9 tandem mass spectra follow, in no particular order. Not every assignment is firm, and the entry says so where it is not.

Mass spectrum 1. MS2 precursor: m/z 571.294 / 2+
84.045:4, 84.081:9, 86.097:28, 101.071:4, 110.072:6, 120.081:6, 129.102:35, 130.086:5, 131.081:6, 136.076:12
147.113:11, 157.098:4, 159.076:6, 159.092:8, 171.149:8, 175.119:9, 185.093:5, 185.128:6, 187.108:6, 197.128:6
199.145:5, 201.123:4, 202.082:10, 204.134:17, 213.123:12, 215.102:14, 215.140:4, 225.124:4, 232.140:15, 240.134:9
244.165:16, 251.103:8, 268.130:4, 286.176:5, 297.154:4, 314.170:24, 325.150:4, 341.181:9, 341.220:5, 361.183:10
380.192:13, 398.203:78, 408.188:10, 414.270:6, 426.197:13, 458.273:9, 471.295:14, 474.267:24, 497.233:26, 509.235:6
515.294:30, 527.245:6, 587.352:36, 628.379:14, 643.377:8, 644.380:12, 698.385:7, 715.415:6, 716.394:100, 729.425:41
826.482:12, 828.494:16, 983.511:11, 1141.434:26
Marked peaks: 716.394 -> y6 | 398.203 -> a5 | 587.352 -> y5 | 86.097 -> imm L/I | 474.267 -> y4 | 232.140 -> y2 | 426.197 -> b5 | 983.511 -> y9 | 408.188 -> b5-H2O | 361.183 -> y3 | 175.119 -> y1 | 698.385 -> y6-H2O | 131.081 -> a2 | 159.076 -> b2 | 84.045 -> imm E-H2O | 268.130 -> internal-D(-h2o)AV
Putative peptide: GTD(-h2o)AVEILEGR - 85%
Mods: dehydration on D3
Explained intensity: 41%
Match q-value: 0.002

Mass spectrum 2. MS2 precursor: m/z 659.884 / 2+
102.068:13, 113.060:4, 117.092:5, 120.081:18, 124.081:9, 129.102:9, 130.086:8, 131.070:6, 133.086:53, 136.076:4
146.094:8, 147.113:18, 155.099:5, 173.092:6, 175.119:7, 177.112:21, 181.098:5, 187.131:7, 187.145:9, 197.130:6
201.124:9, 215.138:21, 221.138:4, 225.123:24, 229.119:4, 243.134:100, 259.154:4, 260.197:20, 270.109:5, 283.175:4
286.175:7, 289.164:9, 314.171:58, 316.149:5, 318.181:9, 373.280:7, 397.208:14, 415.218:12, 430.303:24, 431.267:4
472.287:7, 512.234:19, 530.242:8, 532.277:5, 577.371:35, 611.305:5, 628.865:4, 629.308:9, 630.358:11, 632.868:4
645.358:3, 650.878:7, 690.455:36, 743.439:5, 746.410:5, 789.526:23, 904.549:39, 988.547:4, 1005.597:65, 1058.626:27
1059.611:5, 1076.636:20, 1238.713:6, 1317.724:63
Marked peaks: 243.134 -> b2 | 1005.597 -> y9 | 314.171 -> b3 | 904.549 -> y8 | 690.455 -> y6 | 577.371 -> y5 | 1058.626 -> y10-H2O | 430.303 -> y4 | 225.123 -> b2-H2O | 789.526 -> y7 | 215.138 -> a2 | 1076.636 -> y10 | 260.197 -> y2 | 512.234 -> b5-H2O | 120.081 -> imm F | 147.113 -> y1 | 397.208 -> b4-H2O | 415.218 -> b4 | 318.181 -> internal-LFG | 629.308 -> b6 | 129.102 -> y1-H2O | 530.242 -> b5 | 130.086 -> y1-NH3 | 373.280 -> y3 | 286.175 -> a3 | 650.878 -> parent-H2O 2+ | 173.092 -> internal-AT | 611.305 -> b6-H2O | 1059.611 -> y10-NH3 | 316.149 -> internal-TDV | 431.267 -> internal-LFGL
Putative peptide: (fo)-TLATDVLFGLLK - 75% or T(fo)LATDVLFGLLK - 15%

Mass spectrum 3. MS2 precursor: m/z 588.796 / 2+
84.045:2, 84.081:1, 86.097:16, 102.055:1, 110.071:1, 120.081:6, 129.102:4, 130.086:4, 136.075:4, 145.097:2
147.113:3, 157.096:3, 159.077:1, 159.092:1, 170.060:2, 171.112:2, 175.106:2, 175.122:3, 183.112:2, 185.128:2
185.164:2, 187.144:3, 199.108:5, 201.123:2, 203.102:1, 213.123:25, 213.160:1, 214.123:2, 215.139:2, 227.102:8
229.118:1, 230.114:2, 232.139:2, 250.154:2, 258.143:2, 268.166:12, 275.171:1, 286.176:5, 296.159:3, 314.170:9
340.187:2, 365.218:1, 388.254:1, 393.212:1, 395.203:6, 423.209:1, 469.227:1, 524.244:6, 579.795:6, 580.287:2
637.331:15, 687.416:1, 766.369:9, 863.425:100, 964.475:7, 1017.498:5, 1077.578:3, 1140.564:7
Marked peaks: 863.425 -> y7 | 213.123 -> b2 | 86.097 -> imm L/I | 637.331 -> y5 | 766.369 -> y6 | 314.170 -> b3 | 227.102 -> internal-PE | 964.475 -> y8 | 395.203 -> y3 | 524.244 -> y4 | 579.795 -> parent-H2O 2+ | 1017.498 -> y9-H2O | 286.176 -> a3 | 199.108 -> internal-TP | 136.075 -> imm Y | 296.159 -> b3-H2O | 175.122 -> y1 | 84.045 -> imm E-H2O | 580.287 -> parent-NH3 2+ | 232.139 -> y2 | 185.128 -> a2 | 340.187 -> internal-PEL | 171.112 -> internal-TP-CO | 469.227 -> internal-PELE | 102.055 -> imm E | 423.209 -> y7-H2O 2+ | 393.212 -> b4-H2O
Putative peptide: (fo)-LATPELEYGR - 90%
Mods: formylation on the N-terminus
Explained intensity: 76%
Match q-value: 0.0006

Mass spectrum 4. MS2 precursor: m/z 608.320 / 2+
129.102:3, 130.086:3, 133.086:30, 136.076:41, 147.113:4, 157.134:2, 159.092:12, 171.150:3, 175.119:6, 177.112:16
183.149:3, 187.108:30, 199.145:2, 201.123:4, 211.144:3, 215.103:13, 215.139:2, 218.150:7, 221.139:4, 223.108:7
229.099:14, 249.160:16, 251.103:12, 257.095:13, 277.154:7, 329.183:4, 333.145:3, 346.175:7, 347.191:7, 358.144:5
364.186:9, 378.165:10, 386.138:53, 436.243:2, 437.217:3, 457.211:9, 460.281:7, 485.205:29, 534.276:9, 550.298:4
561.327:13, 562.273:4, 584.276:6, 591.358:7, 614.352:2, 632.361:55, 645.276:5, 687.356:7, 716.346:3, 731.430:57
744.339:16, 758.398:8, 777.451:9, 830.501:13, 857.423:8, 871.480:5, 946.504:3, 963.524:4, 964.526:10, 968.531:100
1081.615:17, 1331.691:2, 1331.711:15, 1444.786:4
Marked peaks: 731.430 -> y7 | 632.361 -> y6 | 386.138 -> b3 | 485.205 -> b4 | 229.099 -> a2 | 257.095 -> b2 | 830.501 -> y8 | 561.327 -> y5 | 457.211 -> a4 | 218.150 -> y2 | 460.281 -> y4 | 347.191 -> y3 | 584.276 -> b5 | 358.144 -> a3 | 147.113 -> y1 | 329.183 -> y3-H2O | 201.123 -> y2-NH3 | 129.102 -> y1-H2O | 130.086 -> y1-NH3 | 614.352 -> y6-H2O
Putative peptide: C(pyrocam)LEVVATLEAK - 75%

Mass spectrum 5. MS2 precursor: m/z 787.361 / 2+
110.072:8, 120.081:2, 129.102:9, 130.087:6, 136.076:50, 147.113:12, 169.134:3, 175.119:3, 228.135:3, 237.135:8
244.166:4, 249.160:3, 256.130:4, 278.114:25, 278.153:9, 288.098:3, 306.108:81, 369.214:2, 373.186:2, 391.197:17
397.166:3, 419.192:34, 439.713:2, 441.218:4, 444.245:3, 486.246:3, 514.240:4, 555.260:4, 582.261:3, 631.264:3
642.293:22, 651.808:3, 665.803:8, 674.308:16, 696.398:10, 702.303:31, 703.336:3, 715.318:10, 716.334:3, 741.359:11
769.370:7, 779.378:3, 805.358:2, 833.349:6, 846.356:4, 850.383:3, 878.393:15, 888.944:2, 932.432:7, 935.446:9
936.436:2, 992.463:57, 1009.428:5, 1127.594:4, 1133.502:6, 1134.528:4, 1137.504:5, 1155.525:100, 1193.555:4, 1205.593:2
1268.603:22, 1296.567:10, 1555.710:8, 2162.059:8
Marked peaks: 1155.525 -> y10 | 306.108 -> b2 | 992.463 -> y9 | 136.076 -> imm Y | 419.192 -> b3 | 278.114 -> a2 | 642.293 -> y5 | 1268.603 -> y11 | 391.197 -> a3 | 147.113 -> y1 | 741.359 -> y6 | 1296.567 -> b11 | 278.153 -> y2 | 129.102 -> y1-H2O | 935.446 -> y8 | 110.072 -> imm H | 237.135 -> internal-HV | 932.432 -> b8 | 1133.502 -> b10 | 130.087 -> y1-NH3 | 1137.504 -> y10-H2O | 555.260 -> y4 | 441.218 -> y3 | 716.334 -> y12 2+ | 288.098 -> b2-H2O | 582.261 -> b4 | 439.713 -> y7 2+
Putative peptide: (fo)-NYIYGGHVSNYMK - 85%
Mods: formylation on the N-terminus
Explained intensity: 72%
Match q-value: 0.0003

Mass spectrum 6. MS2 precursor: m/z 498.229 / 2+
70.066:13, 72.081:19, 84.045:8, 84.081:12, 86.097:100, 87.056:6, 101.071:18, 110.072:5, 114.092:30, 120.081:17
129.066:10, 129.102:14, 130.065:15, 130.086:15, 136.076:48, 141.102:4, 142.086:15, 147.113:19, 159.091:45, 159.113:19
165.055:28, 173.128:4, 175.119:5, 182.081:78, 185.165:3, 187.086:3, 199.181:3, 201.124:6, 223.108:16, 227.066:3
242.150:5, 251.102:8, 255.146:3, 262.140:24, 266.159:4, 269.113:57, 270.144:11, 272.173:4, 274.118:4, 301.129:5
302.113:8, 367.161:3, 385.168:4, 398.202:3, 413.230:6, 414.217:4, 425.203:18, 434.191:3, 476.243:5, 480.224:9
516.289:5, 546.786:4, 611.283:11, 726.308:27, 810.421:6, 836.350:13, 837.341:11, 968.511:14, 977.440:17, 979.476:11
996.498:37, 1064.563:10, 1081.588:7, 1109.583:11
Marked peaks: 86.097 -> imm L/I | 136.076 -> imm Y | 159.091 -> imm W | 114.092 -> a1 | 726.308 -> y5 | 262.140 -> y2 | 147.113 -> y1 | 101.071 -> imm Q | 425.203 -> y3 | 142.086 -> b1 | 130.086 -> y1-NH3 | 129.102 -> y1-H2O | 836.350 -> y6-H2O | 84.081 -> imm K-NH3 | 270.144 -> b2 | 837.341 -> y6-NH3 | 611.283 -> y4 | 302.113 -> internal-DW | 84.045 -> imm Q-NH3 | 242.150 -> a2 | 385.168 -> b3 | 274.118 -> internal-DW-CO | 367.161 -> b3-H2O
Putative peptide: (fo)-IQDWYDK - 90%
Mods: formylation on the N-terminus
Explained intensity: 48%
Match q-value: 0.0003
Protein match: Keratin, type I cytoskeletal 9 (KRT9, P35527)

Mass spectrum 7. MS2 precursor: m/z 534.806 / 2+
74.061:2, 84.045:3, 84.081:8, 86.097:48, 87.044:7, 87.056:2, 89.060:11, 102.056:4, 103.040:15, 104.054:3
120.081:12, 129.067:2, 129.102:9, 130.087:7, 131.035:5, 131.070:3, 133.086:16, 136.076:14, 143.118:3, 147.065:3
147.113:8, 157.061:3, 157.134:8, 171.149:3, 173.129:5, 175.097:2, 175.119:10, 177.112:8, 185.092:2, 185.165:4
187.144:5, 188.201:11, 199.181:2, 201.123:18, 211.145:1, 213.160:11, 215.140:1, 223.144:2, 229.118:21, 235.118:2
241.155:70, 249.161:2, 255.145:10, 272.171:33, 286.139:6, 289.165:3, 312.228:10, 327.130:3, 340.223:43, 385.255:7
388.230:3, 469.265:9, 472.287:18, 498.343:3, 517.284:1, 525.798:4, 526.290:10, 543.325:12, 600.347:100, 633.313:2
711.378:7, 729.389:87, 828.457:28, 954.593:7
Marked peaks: 600.347 -> y6 | 729.389 -> y7 | 241.155 -> b2 | 86.097 -> imm L/I | 340.223 -> b3 | 272.171 -> y2 | 828.457 -> y8 | 229.118 -> internal-VE | 201.123 -> internal-SI | 472.287 -> y4 | 543.325 -> y5 | 213.160 -> a2 | 526.290 -> b5 | 312.228 -> a3 | 175.119 -> y1 | 255.145 -> y2-NH3 | 469.265 -> b4 | 711.378 -> y7-H2O | 385.255 -> y3 | 286.139 -> internal-VEG | 173.129 -> internal-SI-CO | 102.056 -> imm E | 525.798 -> parent-H2O 2+ | 84.045 -> imm E-H2O | 223.144 -> b2-H2O | 129.067 -> internal-GA | 211.145 -> internal-IP
Putative peptide: (fo)-LVVEGASIPR - 90%
Mods: formylation on the N-terminus
Explained intensity: 74%
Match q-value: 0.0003

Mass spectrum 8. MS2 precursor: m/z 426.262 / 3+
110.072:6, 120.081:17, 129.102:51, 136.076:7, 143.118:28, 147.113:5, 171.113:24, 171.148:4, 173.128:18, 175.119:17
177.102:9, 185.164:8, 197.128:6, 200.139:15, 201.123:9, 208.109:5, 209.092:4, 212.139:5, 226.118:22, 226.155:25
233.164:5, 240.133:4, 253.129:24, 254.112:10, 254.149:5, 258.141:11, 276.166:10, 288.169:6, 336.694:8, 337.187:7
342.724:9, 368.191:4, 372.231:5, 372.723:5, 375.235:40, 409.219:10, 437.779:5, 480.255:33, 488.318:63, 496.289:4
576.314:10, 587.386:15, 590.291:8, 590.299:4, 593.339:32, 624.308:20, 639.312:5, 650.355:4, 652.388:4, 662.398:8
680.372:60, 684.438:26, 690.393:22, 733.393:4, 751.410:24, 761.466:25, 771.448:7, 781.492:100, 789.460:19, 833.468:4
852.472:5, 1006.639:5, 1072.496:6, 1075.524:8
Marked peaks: 781.492 -> y7 | 488.318 -> y4 | 375.235 -> y3 | 593.339 -> b5 | 684.438 -> y6 | 761.466 -> a7 | 226.155 -> internal-KP | 253.129 -> b2-H2O | 690.393 -> b6 | 789.460 -> b7 | 173.128 -> internal-VT-CO | 175.119 -> y1 | 587.386 -> y5 | 276.166 -> y2 | 254.112 -> b2-NH3 | 576.314 -> b5-NH3 | 342.724 -> y6 2+ | 201.123 -> internal-VT | 336.694 -> b6-H2O 2+ | 662.398 -> a6 | 771.448 -> b7-H2O | 136.076 -> b2 2+ | 337.187 -> b6-NH3 2+ | 288.169 -> b5-H2O 2+ | 197.128 -> internal-PV | 1006.639 -> y9 | 240.133 -> b4-NH3 2+ | 496.289 -> b4 | 368.191 -> b3
Putative peptide: (fo)-NKPKPPVIVTR - 90%
Mods: formylation on the N-terminus
Explained intensity: 55%
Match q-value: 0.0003

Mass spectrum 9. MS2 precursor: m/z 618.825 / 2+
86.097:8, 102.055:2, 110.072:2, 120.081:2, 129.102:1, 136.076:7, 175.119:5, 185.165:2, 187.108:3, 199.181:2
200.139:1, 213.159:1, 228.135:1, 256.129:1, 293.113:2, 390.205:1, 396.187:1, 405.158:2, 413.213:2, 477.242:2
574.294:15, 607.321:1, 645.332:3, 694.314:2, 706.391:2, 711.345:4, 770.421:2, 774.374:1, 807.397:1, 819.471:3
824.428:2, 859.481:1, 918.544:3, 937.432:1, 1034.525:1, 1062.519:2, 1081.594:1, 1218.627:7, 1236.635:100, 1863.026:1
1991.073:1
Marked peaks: 1236.635 -> parent | 86.097 -> imm L/I | 136.076 -> imm Y | 175.119 -> y1 | 711.345 -> y5 | 120.081 -> imm F | 694.314 -> y5-NH3 | 1062.519 -> b8 | 824.428 -> y6 | 770.421 -> b6 | 102.055 -> imm E | 413.213 -> b3 | 396.187 -> b3-NH3 | 1034.525 -> a8 | 807.397 -> y6-NH3
Putative peptide: (fo)-IRDLPFYER - 35%

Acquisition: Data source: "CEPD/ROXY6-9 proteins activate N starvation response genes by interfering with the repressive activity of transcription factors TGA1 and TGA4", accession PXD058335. Sample origin: Arabidopsis thaliana. Enzyme: trypsin. Mass spectrometer: Q Exactive HF. Processing: isotope clusters collapsed and converted to charge 1; other peaks left as measured.